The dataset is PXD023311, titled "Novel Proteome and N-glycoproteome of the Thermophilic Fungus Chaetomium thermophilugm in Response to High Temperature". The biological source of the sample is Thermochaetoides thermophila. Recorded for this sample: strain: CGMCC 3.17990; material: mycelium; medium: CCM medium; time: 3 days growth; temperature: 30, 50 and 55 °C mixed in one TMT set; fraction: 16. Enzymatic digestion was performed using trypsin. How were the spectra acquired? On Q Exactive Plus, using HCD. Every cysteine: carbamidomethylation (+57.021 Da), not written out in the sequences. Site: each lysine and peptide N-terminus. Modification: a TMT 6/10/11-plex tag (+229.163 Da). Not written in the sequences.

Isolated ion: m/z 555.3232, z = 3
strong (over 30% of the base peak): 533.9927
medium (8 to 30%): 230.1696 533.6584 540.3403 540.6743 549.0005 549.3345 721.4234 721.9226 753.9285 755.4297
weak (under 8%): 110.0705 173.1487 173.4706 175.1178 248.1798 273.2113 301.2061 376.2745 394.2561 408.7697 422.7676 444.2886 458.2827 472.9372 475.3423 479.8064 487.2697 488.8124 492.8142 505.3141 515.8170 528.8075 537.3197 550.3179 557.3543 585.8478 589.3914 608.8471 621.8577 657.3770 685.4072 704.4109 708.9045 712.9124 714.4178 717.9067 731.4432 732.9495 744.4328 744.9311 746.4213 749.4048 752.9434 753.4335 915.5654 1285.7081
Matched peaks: 230.1696 = whole tag, 273.2113 = a1, 301.2061 = b1, 376.2745 = y1, 422.7676 = b4^2+, 458.2827 = b5^2+, 487.2697 = b3, 505.3141 = y2, 533.9927 = precursor-CH4SO^3+, 685.4072 = y4-CH4SO, 749.4048 = y4, 915.5654 = b5
Proposed peptide: AADKAPM(ox)EK
Estimated confidence: good
Calculated mass: 1662.9583 Da
Precursor mass error: -6.3 ppm
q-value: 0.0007